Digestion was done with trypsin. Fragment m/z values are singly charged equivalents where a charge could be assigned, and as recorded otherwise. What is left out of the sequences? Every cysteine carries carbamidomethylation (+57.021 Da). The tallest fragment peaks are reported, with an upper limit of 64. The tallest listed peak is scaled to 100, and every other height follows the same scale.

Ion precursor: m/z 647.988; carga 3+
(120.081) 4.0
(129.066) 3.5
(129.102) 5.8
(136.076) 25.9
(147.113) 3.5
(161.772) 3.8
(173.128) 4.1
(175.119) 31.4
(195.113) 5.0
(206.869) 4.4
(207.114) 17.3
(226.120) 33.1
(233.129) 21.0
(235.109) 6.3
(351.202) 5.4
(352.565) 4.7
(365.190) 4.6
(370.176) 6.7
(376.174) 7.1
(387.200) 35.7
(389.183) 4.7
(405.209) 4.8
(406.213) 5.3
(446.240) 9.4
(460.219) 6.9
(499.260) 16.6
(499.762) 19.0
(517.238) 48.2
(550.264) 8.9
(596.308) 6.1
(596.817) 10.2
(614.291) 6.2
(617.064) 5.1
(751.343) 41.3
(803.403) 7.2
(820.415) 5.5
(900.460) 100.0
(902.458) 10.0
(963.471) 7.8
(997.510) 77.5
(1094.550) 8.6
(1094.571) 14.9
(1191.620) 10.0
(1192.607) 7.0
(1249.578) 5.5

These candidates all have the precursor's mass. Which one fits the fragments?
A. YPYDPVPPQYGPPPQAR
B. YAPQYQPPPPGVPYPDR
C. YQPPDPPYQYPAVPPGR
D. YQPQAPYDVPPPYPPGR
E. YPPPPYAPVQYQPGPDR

B, namely YAPQYQPPPPGVPYPDR. The matched b and y ions number 1 for A, 13 for B, 2 for C, 4 for D and 2 for E.

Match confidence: confident
Labelled peaks:
136.076  Y immonium
175.119  y1+
195.113  internal PP
207.114  a2+
226.120  internal PQ
235.109  b2+
351.202  internal PPGV
370.176  y3-NH3+
387.200  y3+
389.183  internal PQY
446.240  internal PPPPG
460.219  b4+
499.260  y9++
499.762  y9++ isotope
517.238  internal PQYQ
550.264  y4+
596.308  y11++
614.291  internal PQYQP
751.343  b6+
803.403  y7+
900.460  y8+
997.510  y9+
1094.571  y10+
1191.620  y11+